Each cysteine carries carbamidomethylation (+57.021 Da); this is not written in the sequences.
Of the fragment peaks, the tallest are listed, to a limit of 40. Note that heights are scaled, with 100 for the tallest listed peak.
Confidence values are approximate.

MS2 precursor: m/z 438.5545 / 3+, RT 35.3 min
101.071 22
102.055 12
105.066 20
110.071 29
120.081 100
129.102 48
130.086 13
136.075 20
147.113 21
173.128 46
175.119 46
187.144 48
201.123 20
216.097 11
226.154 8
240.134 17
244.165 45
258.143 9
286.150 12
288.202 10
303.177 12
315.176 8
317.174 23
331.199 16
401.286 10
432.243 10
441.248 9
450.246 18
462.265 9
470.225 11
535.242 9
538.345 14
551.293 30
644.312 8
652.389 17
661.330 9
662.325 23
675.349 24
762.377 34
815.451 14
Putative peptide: EKETFQTFQR [firm, 99%]
Theoretical neutral mass: 1312.6412 Da; Precursor mass error: +0.4 ppm; Explained intensity: 36%; Cleavages seen: 5 of 9; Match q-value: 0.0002
Labelled peaks: imm. Q (101.071) | a1 (102.055) | imm. F (120.081) | y1 (175.119) | b2-H2O (240.134) | b2 (258.143) | y2-NH3 (286.150) | y2 (303.177) | y3 (450.246) | b4-H2O (470.225) | y4 (551.293) | y5-NH3 (662.325)

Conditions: Taxon: Schistosoma mansoni. Conditions of this sample: material: male posterior third (back end); time: adult, 45 days after mouse infection; sex: male. Proteins were digested with trypsin.